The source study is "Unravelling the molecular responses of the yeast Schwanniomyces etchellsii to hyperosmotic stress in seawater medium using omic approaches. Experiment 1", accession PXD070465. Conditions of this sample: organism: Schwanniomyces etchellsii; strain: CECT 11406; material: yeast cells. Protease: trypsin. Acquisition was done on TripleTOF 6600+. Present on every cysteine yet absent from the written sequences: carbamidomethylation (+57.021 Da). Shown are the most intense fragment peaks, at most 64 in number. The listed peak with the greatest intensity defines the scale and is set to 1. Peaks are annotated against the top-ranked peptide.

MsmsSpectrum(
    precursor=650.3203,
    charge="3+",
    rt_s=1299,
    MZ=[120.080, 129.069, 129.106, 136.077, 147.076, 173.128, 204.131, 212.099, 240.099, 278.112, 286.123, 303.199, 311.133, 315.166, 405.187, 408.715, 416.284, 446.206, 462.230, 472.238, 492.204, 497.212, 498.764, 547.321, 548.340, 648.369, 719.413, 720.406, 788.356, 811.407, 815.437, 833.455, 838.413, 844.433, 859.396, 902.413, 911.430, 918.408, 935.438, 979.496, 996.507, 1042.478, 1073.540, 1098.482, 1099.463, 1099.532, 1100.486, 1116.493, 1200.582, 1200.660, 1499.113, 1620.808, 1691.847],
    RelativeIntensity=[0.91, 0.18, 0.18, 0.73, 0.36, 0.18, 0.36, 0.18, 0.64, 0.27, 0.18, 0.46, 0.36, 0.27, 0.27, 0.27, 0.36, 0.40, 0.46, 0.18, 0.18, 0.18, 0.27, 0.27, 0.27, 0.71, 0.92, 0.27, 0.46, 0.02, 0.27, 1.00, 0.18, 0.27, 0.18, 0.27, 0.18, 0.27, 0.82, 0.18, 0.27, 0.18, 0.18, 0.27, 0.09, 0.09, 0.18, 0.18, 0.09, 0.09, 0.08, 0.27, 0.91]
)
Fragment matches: y8 at 833.455 | y7 at 719.413 | y15 at 1691.847 | imm. F at 120.080 | b8-H2O at 935.438 | imm. Y at 136.077 | y6 at 648.369 | b2-H2O at 240.099 | y3 at 303.199 | internal KEGF at 462.230 | b7-H2O at 788.356 | y2 at 204.131 | b3-H2O at 311.133 | y4 at 416.284 | internal YN at 278.112 | internal KEG at 315.166 | y8-NH3++ at 408.715 | y9++ at 498.764 | y5 at 547.321 | y8-H2O at 815.437 | y9 at 996.507 | b9-H2O at 1098.482 | y14 at 1620.808 | b4 at 492.204 | y9-NH3 at 979.496 | b9 at 1116.493 | b9-NH3 at 1099.463 | y11 at 1200.582
Candidates:
#1 EQAYKEGFYNATMIVGK: near certain, 99%
Formula: C88H133N21O27S
Calculated mass: 1947.9400 Da
Precursor mass error: -0.5 ppm
Explained intensity: 71%
Bonds covered: 12 of 16
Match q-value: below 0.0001
Measured neutral mass: 1947.939 Da